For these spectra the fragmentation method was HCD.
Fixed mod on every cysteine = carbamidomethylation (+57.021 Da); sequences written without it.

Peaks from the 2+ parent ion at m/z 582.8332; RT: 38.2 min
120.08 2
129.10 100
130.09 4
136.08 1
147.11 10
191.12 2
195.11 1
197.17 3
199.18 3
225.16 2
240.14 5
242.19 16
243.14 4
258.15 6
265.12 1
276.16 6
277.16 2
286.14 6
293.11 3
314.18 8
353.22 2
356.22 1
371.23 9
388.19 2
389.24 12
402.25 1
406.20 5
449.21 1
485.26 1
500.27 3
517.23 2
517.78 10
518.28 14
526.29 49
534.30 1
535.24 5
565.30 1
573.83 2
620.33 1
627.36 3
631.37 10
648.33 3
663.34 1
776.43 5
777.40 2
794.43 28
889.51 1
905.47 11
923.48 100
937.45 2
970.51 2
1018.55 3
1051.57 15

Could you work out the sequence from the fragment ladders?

The neutral mass of the precursor (m/z 582.8332, 2+) is 1163.652 Da.

With water plus a proton (19.018) as the starting point, the y ladder from the C-terminus reads:
y1 147.11: +128.09 = K
y2 276.16: +129.05 = E
y3 389.24: +113.08 = L/I
y4 518.28: +129.04 = E
y5 631.37: +113.09 = L/I
y6 794.43: +163.06 = Y
y7 923.48: +129.05 = E
y8 1051.57: +128.09 = K
Last y ion to whole peptide (MH+): 113.09 = L/I

In the b series, reading runs from the N-terminus and begins at a proton (1.007):
b2 242.19: +241.18 = a gap, perhaps K + L/I
b3 371.23: +129.04 = E
b4 534.30: +163.07 = Y
b6 776.43: +242.13 = a gap, perhaps E + L/I, or K + N
b7 889.51: +113.08 = L/I
b8 1018.55: +129.04 = E
Remainder from the last b ion to MH+ minus water: 128.10 = K

Matched to IKEYLELEK, 1163.644 Da calc. These steps cannot tell L from I.

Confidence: secure
Ions assigned:
129.10 → y_1-H2O
130.09 → y_1-NH3
136.08 → immonium Y
147.11 → y_1
225.16 → b_2-NH3
242.19 → b_2
243.14 → int LE
258.15 → y_2-H2O
265.12 → int EY-CO
276.16 → y_2
277.16 → int YL
293.11 → int EY
353.22 → b_3-H2O
356.22 → int LEL
371.23 → b_3
388.19 → int EYL-H2O
389.24 → y_3
406.20 → int EYL
485.26 → int LELE
500.27 → y_4-H2O
517.78 → y_8-NH3^2
518.28 → y_4
526.29 → y_8^2
534.30 → b_4
573.83 → precursor-H2O^2
631.37 → y_5
776.43 → b_6
777.40 → y_6-NH3
794.43 → y_6
889.51 → b_7
905.47 → y_7-H2O
923.48 → y_7
1018.55 → b_8
1051.57 → y_8